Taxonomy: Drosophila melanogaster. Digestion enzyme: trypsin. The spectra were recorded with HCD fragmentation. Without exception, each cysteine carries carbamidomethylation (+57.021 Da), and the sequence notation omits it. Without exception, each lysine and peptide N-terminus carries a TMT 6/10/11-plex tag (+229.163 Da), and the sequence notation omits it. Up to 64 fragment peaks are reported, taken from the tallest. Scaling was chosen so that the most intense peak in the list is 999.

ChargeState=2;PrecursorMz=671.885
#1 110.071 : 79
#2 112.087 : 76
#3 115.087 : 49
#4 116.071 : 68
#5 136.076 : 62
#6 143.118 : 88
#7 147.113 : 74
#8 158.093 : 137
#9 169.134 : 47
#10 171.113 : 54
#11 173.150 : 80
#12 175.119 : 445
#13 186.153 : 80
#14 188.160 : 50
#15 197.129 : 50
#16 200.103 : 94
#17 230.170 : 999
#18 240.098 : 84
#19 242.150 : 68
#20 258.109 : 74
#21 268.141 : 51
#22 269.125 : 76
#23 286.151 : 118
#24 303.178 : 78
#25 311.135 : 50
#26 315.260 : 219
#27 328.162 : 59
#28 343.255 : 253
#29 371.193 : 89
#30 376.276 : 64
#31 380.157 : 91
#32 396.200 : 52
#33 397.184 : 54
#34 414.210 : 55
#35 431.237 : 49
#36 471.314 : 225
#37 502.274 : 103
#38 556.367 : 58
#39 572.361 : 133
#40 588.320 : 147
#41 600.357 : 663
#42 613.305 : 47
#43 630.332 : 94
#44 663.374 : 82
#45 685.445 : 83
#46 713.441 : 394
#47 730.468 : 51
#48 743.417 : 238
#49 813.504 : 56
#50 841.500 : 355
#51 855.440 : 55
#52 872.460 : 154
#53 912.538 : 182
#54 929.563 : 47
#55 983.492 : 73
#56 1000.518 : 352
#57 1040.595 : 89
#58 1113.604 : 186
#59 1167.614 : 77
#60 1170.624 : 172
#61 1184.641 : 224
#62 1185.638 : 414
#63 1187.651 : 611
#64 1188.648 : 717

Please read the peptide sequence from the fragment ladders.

A neutral mass of 1341.755 Da follows from the precursor at m/z 671.885 with charge 2+.

The y ladder begins at 19.018 (water plus a proton) and is read from the C-terminus:
y1 175.119: +156.101 = R
y2 303.178: +128.059 = Q
y3 431.237: +128.059 = Q
y4 502.274: +71.037 = A
y5 630.332: +128.058 = Q
y6 743.417: +113.085 = L/I
y7 872.460: +129.043 = E
y8 1000.518: +128.058 = Q
From the final y ion to the whole peptide (MH+): 342.24 = L/I with the terminal +229.16

b ions in order from the N-terminus, measured from a proton (1.007):
b1 343.255: +342.248 = L/I with the terminal +229.16
b2 471.314: +128.059 = Q
b3 600.357: +129.043 = E
b4 713.441: +113.084 = L/I
b5 841.500: +128.059 = Q
b6 912.538: +71.038 = A
b7 1040.595: +128.057 = Q
MH+ less water exceeds the last b ion by 284.16, corresponding to a mass that would fit Q + R

Peptide match LQEIQAQQR; calc. mass 1341.757 Da. The steps do not tell L from I, so the letters chosen there are not shown by the ladders.

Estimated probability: 0.99
Fragment annotation: {"y1": 175.119, "y2": 303.178, "y3": 431.237, "y4": 502.274, "y5": 630.332, "y6": 743.417, "y7": 872.460, "y8": 1000.518, "b1": 343.255, "b2": 471.314, "b3": 600.357, "b4": 713.441, "b5": 841.500, "b6": 912.538, "b7": 1040.595, "y1-NH3": 158.093, "y2-NH3": 286.151, "y3-NH3": 414.210, "y5-NH3": 613.305, "y7-NH3": 855.440, "y8-NH3": 983.492, "a1": 315.260, "a3": 572.361, "a4": 685.445, "a5": 813.504, "precursor-NH3++": 663.374, "int(QA)": 200.103, "int(QE-H2O)": 240.098, "int(IQ)": 242.150, "int(QE)": 258.109, "int(QAQ)": 328.162, "int(QEI)": 371.193, "Imm-R-NH3": 112.087, "tag ion": 230.170}